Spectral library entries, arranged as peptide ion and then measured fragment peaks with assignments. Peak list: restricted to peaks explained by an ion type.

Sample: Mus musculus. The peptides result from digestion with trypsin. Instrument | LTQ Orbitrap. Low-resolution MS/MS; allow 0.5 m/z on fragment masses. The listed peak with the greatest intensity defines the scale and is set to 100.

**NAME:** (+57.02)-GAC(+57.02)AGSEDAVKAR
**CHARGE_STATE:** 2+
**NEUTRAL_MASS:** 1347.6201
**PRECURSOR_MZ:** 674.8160
mz, RelativeIntensity, assignment
246.1, 100, y2
346.1, 25, b3
374.4, 34, y3
417.2, 11, b4
474.3, 39, b5
475.4, 12, b5 isotope
544.4, 40, y5
561.4, 10, b6
582.3, 17, y11++
617.9, 20, y12++
659.5, 25, y6
788.5, 31, y7
858.4, 12, b9-H2O
875.6, 49, y8
876.5, 21, y8 isotope
914.6, 11, y9-H2O
932.6, 79, y9
933.7, 30, y9 isotope
975.5, 18, b10
1003.7, 63, y10
1163.5, 45, y11
1164.6, 16, y11 isotope
Est. probability: 0.85